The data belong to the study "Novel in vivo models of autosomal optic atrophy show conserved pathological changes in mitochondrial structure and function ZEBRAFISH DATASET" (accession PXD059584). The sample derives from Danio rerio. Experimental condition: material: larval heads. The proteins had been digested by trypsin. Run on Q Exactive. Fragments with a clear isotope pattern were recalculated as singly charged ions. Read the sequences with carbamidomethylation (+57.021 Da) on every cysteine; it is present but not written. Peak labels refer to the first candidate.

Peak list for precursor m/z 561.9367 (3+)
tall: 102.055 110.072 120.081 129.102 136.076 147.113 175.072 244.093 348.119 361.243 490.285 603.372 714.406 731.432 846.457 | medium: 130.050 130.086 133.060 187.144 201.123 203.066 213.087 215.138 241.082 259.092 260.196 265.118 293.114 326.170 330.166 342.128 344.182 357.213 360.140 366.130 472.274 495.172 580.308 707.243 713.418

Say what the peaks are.
102.055,imm(E)
129.102,y1-H2O
130.086,y1-NH3
136.076,imm(Y)
147.113,y1
175.072,a2
187.144,TL-CO internal
203.066,b2
215.138,TL internal
241.082,EE-H2O internal
244.093,DQ internal
259.092,EE internal
260.196,y2
265.118,YE-CO internal
293.114,YE internal
326.170,ETL-H2O internal
330.166,TLD internal
342.128,EET-H2O internal
344.182,ETL internal
348.119,b3-H2O
357.213,y6-H2O++
360.140,EET internal
361.243,y3
366.130,b3
472.274,y4-H2O
490.285,y4
495.172,b4
603.372,y5
707.243,b6-H2O
713.418,y6-H2O
714.406,y6-NH3
731.432,y6
846.457,y7

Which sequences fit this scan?
N[Deamidated]SYEETLDQLETLK [high, 98%]

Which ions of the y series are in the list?
y1, y2, y3, y4, y5, y6 and y7.

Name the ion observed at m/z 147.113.
The peak at m/z 147.113 comes from y1, that is, the last residue (K), charge 1+.

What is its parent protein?
Myosin heavy chain, fast skeletal muscle (myhz1.3, B8A569), residues 1488 to 1501 (shared; other genes: 5).